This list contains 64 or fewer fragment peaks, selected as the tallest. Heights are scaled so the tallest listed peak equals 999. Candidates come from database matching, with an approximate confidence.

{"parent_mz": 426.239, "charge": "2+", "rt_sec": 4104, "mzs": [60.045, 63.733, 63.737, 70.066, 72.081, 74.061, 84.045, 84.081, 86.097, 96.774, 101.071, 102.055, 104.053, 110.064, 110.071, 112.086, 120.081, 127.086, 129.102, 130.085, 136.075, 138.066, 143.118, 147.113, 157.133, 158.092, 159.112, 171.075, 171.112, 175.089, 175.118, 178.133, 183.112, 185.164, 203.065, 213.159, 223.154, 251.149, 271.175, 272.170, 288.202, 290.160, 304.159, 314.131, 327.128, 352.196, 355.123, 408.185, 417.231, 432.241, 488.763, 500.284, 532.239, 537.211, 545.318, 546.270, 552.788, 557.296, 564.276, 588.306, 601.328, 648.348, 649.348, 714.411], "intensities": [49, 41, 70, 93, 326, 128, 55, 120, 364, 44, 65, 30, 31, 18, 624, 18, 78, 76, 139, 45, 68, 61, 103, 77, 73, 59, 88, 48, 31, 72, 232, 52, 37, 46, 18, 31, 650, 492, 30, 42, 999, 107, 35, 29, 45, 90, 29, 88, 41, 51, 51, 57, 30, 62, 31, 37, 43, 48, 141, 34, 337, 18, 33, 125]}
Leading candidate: TLHDPIR
P(correct): 15%
Competing matches: TLHPDIR (15%); anything else (70%)
Observed mass: 850.463 Da
Peak annotations (first sequence): 288.202 (y2); 110.071 (imm H); 86.097 (imm L/I); 175.118 (y1); 564.276 (b5); 74.061 (a1); 70.066 (imm P); 352.196 (b3); 158.092 (y1-NH3); 500.284 (y4); 417.231 (parent-H2O++); 546.270 (b5-H2O); 271.175 (y2-NH3); 112.086 (imm R-NH3)

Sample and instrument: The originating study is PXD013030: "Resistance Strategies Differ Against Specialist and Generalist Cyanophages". Sample details: organism: Synechococcus; treatment: cyanophage infection. Peptides were generated by digestion with trypsin. The spectra come from Q Exactive, and fragmentation was by HCD.